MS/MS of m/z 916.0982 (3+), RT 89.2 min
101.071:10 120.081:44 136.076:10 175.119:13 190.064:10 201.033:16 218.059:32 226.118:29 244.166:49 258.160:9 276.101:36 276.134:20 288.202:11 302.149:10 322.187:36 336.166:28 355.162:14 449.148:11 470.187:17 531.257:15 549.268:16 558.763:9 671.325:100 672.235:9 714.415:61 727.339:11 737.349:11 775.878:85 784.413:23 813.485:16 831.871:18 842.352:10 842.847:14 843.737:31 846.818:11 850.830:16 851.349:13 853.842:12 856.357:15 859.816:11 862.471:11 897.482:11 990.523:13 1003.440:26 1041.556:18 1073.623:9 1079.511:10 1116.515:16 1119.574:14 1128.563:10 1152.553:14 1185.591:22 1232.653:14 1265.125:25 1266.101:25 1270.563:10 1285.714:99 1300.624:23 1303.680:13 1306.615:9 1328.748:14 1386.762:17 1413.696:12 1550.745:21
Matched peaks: 175.12 -> y1 +R | 322.19 -> y2 +F | 671.33 -> y5 +PHD | 336.17 -> y5(2+) | 784.41 -> y6 +I | 897.48 -> y7 +I | 1041.56 -> y9 +GS | 1128.56 -> y10 +S | 1185.59 -> y11 +G | 1300.62 -> y12 +D | 1413.70 -> y13 +I | 1152.55 -> y21(2+) | 1265.13 -> y23(2+) +PQ | 218.06 -> b2 +GC(+57.02) | 1079.51 -> y20-NH3(2+) | 190.06 -> a2 | 355.16 -> int PQE | 470.19 -> int PQED | 101.07 -> immonium Q | 120.08 -> immonium F
Match: GC(+57.02)PQEDSDIAFLIDGSGSIIPHDFR, 0.99
Modified residues: carbamidomethylation on C2
Molecular formula: C119H180N32O41S
Calculated mass: 2745.2704 Da
Intensity explained: 35%
Bonds covered: 12 of 24
Source protein: Integrin alpha-M (ITGAM, P11215)
Protein positions: 143-167
Organism: Homo sapiens
Precursor neutral mass: 2745.273 Da

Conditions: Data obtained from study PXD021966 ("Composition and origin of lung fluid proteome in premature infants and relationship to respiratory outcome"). Organism(s): Homo sapiens. The sample: material: tracheal aspirate; clinical group: intubated premature infant with lung injury. Protein cleavage by trypsin. Mass spectrometer: Q Exactive. Fragmentation method: HCD.